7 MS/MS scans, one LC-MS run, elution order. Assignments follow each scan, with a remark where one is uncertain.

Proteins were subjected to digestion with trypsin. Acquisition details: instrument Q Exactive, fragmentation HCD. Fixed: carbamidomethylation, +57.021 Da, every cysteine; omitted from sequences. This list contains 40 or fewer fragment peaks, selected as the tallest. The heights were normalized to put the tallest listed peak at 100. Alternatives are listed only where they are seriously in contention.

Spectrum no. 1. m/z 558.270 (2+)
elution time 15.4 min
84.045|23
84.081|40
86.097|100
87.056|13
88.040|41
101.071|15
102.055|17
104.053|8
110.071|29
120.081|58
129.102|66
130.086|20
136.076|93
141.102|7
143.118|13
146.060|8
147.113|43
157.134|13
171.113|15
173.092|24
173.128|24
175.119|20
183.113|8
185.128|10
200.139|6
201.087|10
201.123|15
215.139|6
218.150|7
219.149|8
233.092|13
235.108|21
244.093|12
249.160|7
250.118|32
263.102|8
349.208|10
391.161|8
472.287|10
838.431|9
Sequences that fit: no peptide assigned

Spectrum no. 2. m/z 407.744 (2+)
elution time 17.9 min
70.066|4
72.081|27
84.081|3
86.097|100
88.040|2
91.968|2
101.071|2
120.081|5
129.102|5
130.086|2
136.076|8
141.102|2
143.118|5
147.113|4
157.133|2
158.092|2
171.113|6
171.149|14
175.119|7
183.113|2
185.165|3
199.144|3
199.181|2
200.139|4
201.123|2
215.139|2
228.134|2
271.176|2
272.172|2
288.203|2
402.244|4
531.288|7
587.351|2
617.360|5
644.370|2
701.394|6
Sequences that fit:
  LGIENLR: very likely
Explained peaks:
86.10 imm(L/I)
143.12 a2
158.09 y1-NH3
171.11 b2
175.12 y1
200.14 int NL-CO
228.13 int NL
271.18 y2-NH3
288.20 y2
402.24 y3
531.29 y4
644.37 y5
701.39 y6

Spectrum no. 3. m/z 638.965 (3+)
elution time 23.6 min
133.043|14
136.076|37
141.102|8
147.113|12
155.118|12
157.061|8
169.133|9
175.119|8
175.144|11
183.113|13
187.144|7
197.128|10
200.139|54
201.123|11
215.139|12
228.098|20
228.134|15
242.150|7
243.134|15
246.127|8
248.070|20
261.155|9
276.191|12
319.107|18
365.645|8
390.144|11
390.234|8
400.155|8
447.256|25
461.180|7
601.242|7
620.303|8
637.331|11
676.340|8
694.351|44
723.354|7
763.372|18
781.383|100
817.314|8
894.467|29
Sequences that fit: none found

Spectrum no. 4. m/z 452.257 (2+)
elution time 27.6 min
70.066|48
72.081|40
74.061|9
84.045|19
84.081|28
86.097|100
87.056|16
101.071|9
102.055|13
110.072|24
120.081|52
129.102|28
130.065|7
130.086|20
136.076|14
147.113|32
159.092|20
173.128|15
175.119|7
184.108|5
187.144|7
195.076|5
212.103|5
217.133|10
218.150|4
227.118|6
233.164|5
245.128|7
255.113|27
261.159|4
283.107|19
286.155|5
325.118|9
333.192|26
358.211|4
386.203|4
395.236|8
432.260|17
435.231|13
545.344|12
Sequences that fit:
  NPFIVWK: very likely
Explained peaks:
70.07 imm(P)
72.08 imm(V)
84.08 imm(K-NH3)
86.10 imm(L/I)
87.06 a1
120.08 imm(F)
129.10 y1-H2O
130.09 y1-NH3
147.11 y1
159.09 imm(W)
184.11 a2
195.08 b2-NH3
212.10 b2
217.13 int PF-CO
233.16 int FI-CO
245.13 int PF
261.16 int FI
286.16 int VW
333.19 y2
358.21 int PFI
395.24 y6++
432.26 y3
545.34 y4

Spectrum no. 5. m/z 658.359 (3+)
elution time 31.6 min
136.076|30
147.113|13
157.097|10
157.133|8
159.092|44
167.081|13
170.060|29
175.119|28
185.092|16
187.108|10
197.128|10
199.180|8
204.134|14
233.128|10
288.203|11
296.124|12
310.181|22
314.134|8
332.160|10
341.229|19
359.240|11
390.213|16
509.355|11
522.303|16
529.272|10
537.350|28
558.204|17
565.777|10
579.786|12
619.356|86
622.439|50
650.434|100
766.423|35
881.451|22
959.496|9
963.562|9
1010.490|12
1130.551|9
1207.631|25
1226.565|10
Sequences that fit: no reliable match

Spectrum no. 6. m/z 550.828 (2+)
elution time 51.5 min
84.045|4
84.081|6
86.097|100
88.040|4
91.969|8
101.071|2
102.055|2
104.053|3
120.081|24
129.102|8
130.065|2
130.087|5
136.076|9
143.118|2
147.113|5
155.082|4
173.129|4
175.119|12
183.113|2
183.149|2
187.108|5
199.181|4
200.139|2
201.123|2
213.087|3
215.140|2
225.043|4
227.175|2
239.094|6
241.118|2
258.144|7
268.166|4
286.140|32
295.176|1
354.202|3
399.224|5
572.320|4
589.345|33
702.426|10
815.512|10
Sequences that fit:
  DGLLLPGLFR: likely
Explained peaks:
86.10 imm(L/I)
88.04 a1
120.08 imm(F)
155.08 int PG
175.12 y1
199.18 int LL-CO
227.18 int LL
258.14 a3
268.17 int LPG
286.14 b3
295.18 y5++
399.22 b4
572.32 y5-NH3
589.35 y5
702.43 y6
815.51 y7

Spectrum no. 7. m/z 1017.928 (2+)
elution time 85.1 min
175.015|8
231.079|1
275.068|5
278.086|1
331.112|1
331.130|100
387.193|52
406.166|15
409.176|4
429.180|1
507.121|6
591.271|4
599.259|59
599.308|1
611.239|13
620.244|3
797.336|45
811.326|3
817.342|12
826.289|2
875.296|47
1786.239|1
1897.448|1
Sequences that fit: no confident match